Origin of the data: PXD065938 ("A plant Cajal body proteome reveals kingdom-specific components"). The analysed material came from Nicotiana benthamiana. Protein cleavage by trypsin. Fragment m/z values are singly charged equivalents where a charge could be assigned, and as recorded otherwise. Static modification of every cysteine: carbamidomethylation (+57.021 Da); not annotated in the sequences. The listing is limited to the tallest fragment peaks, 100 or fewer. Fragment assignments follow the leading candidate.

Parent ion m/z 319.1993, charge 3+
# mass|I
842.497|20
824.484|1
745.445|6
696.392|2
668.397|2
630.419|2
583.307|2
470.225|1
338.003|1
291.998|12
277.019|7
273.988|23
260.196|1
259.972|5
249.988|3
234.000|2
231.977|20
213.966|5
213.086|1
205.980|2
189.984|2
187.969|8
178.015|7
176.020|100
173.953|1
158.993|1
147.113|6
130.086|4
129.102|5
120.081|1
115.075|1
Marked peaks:
147.113: y1 +K
260.196: y2 +L
630.419: y5 +KEI
745.445: y6 +D
842.497: y7 +P
583.307: b5
696.392: b6 +I
129.102: y1-H2O
130.086: y1-NH3
824.484: y7-H2O
668.397: a6
Proposed peptide: IPDKEILK
Certainty: 0.99
Competing matches: none close
Mods: none
Formula: C44H78N10O13
Backbone bonds with an ion: 6 of 7
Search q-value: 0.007
Order not fixed by the main ion series: K4-E5